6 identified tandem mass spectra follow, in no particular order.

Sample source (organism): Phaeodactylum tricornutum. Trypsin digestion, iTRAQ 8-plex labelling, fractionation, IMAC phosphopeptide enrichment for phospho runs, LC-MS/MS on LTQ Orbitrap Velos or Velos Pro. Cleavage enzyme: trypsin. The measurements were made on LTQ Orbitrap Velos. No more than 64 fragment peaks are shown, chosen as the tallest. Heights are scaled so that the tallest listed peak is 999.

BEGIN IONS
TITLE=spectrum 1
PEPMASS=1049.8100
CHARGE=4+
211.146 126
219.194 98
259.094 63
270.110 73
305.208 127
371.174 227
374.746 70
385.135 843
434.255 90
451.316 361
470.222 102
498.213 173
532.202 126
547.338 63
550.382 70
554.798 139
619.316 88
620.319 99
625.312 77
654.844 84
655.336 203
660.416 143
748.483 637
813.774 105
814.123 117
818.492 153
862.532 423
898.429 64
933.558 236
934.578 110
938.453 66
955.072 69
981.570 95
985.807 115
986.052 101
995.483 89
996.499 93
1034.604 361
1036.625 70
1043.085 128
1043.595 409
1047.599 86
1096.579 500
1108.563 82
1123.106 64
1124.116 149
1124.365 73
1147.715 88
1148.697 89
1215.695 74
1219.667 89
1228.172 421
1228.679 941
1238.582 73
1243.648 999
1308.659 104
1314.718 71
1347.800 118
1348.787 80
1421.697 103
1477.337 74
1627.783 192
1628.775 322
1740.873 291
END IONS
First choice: (itraq8)-ELLSAYDFPGDDIPIC(cam)PGSALQAIEAITANPTVK(itraq8) isolated at M+1 [confident]
PTMs: an iTRAQ 8-plex tag on the N-terminus, carbamidomethylation on C16 and an iTRAQ 8-plex tag on K34 | Backbone bonds with an ion: 19 of 33 | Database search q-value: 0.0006 | Protein: Elongation factor Tu, chloroplastic (tufA, A0T0K6)
Fragment matches:
b_8: 1243.648
y_21++ M+1: 1228.679
int(PGDD): 385.135
y_4: 748.483
b_7: 1096.579
y_5: 862.532
y_21++: 1228.172
y_18++ M+1: 1043.595
y_7: 1034.604
y_1: 451.316
b_12 M+1: 1628.775
b_13: 1740.873
y_6: 933.558
int(PIC(cam)): 371.174
b_12: 1627.783
b_5: 818.492
b_3: 660.416
y_18++: 1043.085
y_10: 1347.800
y_17-NH3++: 986.052
b_6: 981.570
b_1: 434.255
y_21-NH3++: 1219.667
y_8: 1147.715
int(PGD): 270.110
y_4++: 374.746
y_2: 550.382
y_19++: 1123.106
b_2: 547.338

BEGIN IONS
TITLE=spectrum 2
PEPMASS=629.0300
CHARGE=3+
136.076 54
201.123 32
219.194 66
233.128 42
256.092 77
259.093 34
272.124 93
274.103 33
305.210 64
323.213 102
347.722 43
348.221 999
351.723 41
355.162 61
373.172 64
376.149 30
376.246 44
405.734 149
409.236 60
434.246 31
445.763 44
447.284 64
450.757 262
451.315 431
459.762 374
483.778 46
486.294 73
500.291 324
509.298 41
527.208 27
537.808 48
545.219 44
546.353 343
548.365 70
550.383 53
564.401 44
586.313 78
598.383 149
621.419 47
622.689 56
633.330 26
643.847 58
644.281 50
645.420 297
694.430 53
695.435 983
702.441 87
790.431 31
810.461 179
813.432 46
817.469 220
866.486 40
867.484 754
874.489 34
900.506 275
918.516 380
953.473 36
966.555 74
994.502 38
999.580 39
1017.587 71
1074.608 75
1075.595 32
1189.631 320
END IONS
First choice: (itraq8)-AAVVGDTVGDPFK(itraq8) isolated at M+1 [confident]
PTMs: an iTRAQ 8-plex tag on the N-terminus and an iTRAQ 8-plex tag on K13 | Backbone bonds with an ion: 12 of 12 | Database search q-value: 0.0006 | Protein: H(+)-exporting diphosphatase (A0A172E6W5)
Fragment matches:
y_3++: 348.221
y_3: 695.435
y_5: 867.484
y_1: 451.315
b_7: 918.516
b_3: 546.353
b_10: 1189.631
b_4: 645.420
b_7-H2O: 900.506
b_6: 817.469
y_4: 810.461
y_4++: 405.734
y_2: 598.383
int(VGD): 272.124
b_5: 702.441
int(GDT-H2O): 256.092
b_9: 1074.608
y_6: 966.555
b_8: 1017.587
int(VGDT): 373.172
intact tag: 305.210
b_2: 447.284
precursor-H2O+++: 622.689
y_6++: 483.778
b_1: 376.246
b_8-H2O: 999.580
int(GDT): 274.103
int(TV): 201.123
y_5++: 434.246

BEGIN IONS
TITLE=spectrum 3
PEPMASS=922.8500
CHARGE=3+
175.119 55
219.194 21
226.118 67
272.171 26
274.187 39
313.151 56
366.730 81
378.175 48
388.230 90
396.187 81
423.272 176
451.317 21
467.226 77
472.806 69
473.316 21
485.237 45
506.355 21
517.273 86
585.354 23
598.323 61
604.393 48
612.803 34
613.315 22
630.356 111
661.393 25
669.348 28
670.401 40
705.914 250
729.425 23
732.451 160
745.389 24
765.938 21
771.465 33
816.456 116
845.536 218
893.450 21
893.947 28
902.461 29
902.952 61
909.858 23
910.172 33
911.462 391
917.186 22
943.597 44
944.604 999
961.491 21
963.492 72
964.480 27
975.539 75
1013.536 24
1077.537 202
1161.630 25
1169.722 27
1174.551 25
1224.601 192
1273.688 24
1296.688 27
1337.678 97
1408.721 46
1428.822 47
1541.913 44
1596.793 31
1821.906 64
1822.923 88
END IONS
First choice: (itraq8)-SLVQLVPQSTALFNM(ox)SVLENVR isolated at M+1 [confident]
PTMs: an iTRAQ 8-plex tag on the N-terminus and oxidation on M15 | Backbone bonds with an ion: 17 of 21 | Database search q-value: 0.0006 | Protein: Uncharacterized protein (PTTT1_LOCUS4792, A0A8J9RZY5)
Fragment matches:
b_6: 944.604
y_16++: 911.462
b_5: 845.536
y_9: 1077.537
y_10: 1224.601
b_4: 732.451
y_7: 816.456
y_5: 630.356
y_11: 1337.678
y_3: 388.230
y_16 M+1: 1822.923
y_4: 517.273
y_8: 963.492
int(PQ): 226.118
y_16: 1821.906
y_16-NH3++: 902.952
int(PQS): 313.151
y_1: 175.119
b_3: 604.393
b_11: 1428.822
y_12: 1408.721
int(PQSTA): 485.237
b_12: 1541.913
y_2: 274.187
y_10++: 612.803
y_14: 1596.793
y_16-H2O++: 902.461
y_11++: 669.348
b_8: 1169.722
y_9-CH4SO: 1013.536
y_11-CH4SO: 1273.688
y_6: 729.425

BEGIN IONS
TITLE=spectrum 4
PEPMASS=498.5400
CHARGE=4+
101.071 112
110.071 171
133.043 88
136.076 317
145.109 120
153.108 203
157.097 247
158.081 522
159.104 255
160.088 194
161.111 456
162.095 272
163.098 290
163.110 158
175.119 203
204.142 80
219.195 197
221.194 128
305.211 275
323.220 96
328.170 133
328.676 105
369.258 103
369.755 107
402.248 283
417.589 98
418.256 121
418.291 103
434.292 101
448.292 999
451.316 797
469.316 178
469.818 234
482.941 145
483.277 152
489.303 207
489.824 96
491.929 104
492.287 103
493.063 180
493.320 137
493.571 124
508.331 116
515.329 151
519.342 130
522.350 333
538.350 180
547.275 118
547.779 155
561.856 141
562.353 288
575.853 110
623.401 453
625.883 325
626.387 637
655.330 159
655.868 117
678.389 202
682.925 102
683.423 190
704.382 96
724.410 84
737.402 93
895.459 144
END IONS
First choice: (itraq8)-TGK(itraq8)PTGC(cam)YIQVR isolated at M+3 [confident]
PTMs: an iTRAQ 8-plex tag on the N-terminus, an iTRAQ 8-plex tag on K3 and carbamidomethylation on C7 | Backbone bonds with an ion: 6 of 11 | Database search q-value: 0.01 | Protein: Uncharacterized protein (PHATRDRAFT_50498, B7GEA4)
Fragment matches:
b_3++: 448.292
Y immonium: 136.076
y_3: 402.248
intact tag: 305.211
y_1: 175.119
y_5: 678.389
y_9++ M+1: 547.779
y_4: 515.329
y_9++: 547.275
b_7++: 655.868
Q immonium: 101.071
b_6++: 575.853
b_8++: 737.402
C(cam) immonium: 133.043

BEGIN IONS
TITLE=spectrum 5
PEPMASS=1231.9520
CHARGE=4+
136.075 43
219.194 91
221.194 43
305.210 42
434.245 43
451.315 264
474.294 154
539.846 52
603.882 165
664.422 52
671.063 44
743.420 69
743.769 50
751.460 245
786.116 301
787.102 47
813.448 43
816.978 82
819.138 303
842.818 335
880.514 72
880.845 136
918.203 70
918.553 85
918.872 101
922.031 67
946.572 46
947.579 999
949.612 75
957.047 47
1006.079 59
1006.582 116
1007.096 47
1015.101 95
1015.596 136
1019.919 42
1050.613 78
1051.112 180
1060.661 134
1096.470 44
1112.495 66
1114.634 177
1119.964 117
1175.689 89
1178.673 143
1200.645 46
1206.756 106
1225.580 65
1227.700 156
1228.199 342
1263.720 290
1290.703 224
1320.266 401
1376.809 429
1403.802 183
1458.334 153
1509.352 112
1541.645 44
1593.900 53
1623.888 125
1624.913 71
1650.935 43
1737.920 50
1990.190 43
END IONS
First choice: (itraq8)-EVLK(itraq8)QPQNSPLSVAQQVALIYTGINGYLDDLPVSNVK(itraq8) isolated at M+1 [fairly confident] / (itraq8)-EVLK(itraq8)QPQNSPLSVAQQVALIYTGIN(deam)GYLDDLPVSNVK(itraq8) [doubtful]
Either deamidation, or the instrument picked a heavier isotope.
PTMs: an iTRAQ 8-plex tag on the N-terminus, an iTRAQ 8-plex tag on K4 and an iTRAQ 8-plex tag on K37 | Backbone bonds with an ion: 22 of 36 | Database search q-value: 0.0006 | Protein: ATP synthase subunit alpha, chloroplastic (atpA, A0T0F1)
Fragment matches under the best match:
y_6: 947.579
b_20++: 1376.809
b_19++: 1320.266
b_17++: 1228.199
b_18++: 1263.720
y_1: 451.315
y_4: 751.460
y_9: 1290.703
y_10: 1403.802
b_14++ M+1: 1051.112
b_15++: 1114.634
b_5++: 603.882
y_6++: 474.294
b_21++: 1458.334
b_16++: 1178.673
b_13++ M+1: 1015.596
y_7: 1060.661
y_12: 1623.888
b_13-NH3++: 1006.582
b_5: 1206.756
b_13++: 1015.101
y_8: 1175.689
b_9++: 816.978
b_14++: 1050.613
b_11++: 922.031
b_13-H2O++: 1006.079
b_24++: 1593.900
y_3: 664.422
y_13: 1737.920
b_12-NH3++: 957.047
b_25++: 1650.935
Y immonium: 136.075
intact tag: 305.210

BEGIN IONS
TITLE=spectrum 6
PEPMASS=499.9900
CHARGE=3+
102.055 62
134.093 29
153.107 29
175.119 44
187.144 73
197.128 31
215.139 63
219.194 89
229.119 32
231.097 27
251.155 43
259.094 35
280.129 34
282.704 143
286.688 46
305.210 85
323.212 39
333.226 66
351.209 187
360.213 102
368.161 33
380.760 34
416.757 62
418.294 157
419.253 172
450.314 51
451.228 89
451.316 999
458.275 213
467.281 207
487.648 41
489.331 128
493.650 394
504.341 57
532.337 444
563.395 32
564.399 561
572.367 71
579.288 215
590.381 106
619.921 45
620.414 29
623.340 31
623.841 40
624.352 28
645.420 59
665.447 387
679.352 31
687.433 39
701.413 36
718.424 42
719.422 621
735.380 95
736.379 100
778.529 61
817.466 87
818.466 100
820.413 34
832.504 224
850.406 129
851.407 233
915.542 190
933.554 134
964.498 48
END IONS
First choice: (itraq8)-LATELTLK(itraq8) isolated at M+1 [confident]
PTMs: an iTRAQ 8-plex tag on the N-terminus and an iTRAQ 8-plex tag on K8 | Backbone bonds with an ion: 7 of 7 | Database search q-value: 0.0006 | Protein: TOG domain-containing protein (PHATRDRAFT_47936, B7G5E9)
Fragment matches:
y_1: 451.316
b_4: 719.422
y_2: 564.399
precursor-H2O+++: 493.650
y_3: 665.447
b_5: 832.504
b_6-H2O: 915.542
b_1: 418.294
y_2++: 282.704
b_6: 933.554
b_2: 489.331
b_3: 590.381
intact tag: 305.210
int(LT-CO): 187.144
b_3-H2O: 572.367
y_3++: 333.226
int(LT): 215.139
E immonium: 102.055
y_4: 778.529
b_4-H2O: 701.413
y_4-H2O++: 380.760
int(LT-H2O): 197.128
int(TE): 231.097